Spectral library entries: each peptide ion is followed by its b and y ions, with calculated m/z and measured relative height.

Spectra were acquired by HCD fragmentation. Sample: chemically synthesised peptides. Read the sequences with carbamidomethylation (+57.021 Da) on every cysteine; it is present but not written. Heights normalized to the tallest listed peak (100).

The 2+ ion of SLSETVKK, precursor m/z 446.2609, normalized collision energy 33
147.113	34 "y1+"
201.123	27 "b2+"
275.208	29 "y2+"
288.155	3 "b3+"
346.203	4 "y6++"
374.276	8 "y3+"
402.745	4 "y7++"
417.198	6 "b4+"
475.324	14 "y4+"
604.366	10 "y5+"
691.398	100 "y6+"
745.409	3 "b7+"
804.483	2 "y7+"

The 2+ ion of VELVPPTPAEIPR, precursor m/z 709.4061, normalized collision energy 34
175.119	1 "y1+"
229.118	62 "b2+"
272.172	4 "y2+"
341.698	11 "y6++"
342.202	38 "b3+"
385.256	4 "y3+"
392.222	3 "y7++"
440.748	5 "y8++"
441.271	2 "b4+"
489.274	68 "y9++"
514.298	1 "y4+"
585.336	2 "y5+"
682.388	18 "y6+"
783.436	5 "y7+"
880.489	17 "y8+"
977.541	100 "y9+"
1076.610	3 "y10+"
1189.694	2 "y11+"

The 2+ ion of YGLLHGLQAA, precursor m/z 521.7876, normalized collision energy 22
161.092	67 "y2+"
221.092	9 "b2+"
289.151	14 "y3+"
334.176	7 "b3+"
377.716	1 "b7++"
411.745	3 "y8++"
441.745	70 "b8++"
447.260	3 "b4+"
459.256	4 "y5+"
477.264	100 "b9++"
584.319	9 "b5+"
596.315	8 "y6+"
641.341	3 "b6+"
709.399	7 "y7+"
754.425	24 "b7+"
822.483	5 "y8+"
879.505	8 "y9+"
882.483	64 "b8+"
953.520	8 "b9+"

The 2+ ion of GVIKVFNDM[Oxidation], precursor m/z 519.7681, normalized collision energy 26
157.097	42 "b2+"
166.053	84 "y1+"
270.181	18 "b3+"
281.080	66 "y2+"
395.123	45 "y3+"
398.276	11 "b4+"
437.245	11 "b8++"
441.723	25 "y7++"
491.257	2 "y8++"
497.345	48 "b5+"
542.192	31 "y4+"
641.260	27 "y5+"
644.413	51 "b6+"
758.456	33 "b7+"
769.355	73 "y6+"
873.483	86 "b8+"
882.439	100 "y7+"

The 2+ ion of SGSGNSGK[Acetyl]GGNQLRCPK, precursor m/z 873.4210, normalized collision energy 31
145.061	6 "b2+"
244.166	46 "y2+"
404.196	32 "y3+"
560.297	44 "y4+"
628.830	12 "y11++"
672.346	30 "y12++"
673.381	25 "y5+"
717.316	6 "b8+"
729.368	8 "y13++"
757.878	28 "y14++"
801.394	26 "y15++"
829.905	9 "y16++"
915.483	10 "y7+"
972.504	33 "y8+"
1029.526	100 "y9+"
1199.631	20 "y10+"
1256.653	54 "y11+"
1342.646	26 "b14+"
1343.685	34 "y12+"
1502.677	22 "b15+"

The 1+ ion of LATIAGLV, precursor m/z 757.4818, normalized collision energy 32
185.128	32 "b2+"
231.170	15 "y2+"
286.176	100 "b3+"
359.229	18 "y4+"
399.260	13 "b4+"
470.297	9 "b5+"
472.313	7 "y5+"
527.319	22 "b6+"

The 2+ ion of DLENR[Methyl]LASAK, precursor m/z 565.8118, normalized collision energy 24
147.113	30 "y1+"
218.150	17 "y2+"
229.118	8 "b2+"
305.182	19 "y3+"
358.161	2 "b3+"
376.219	6 "y4+"
387.235	41 "y7++"
413.725	2 "b7++"
451.756	12 "y8++"
457.241	7 "b8++"
489.303	2 "y5+"
508.298	100 "y9++"
642.321	4 "b5+"
755.405	5 "b6+"
773.463	7 "y7+"
826.442	19 "b7+"
902.505	9 "y8+"
913.474	21 "b8+"
984.511	49 "b9+"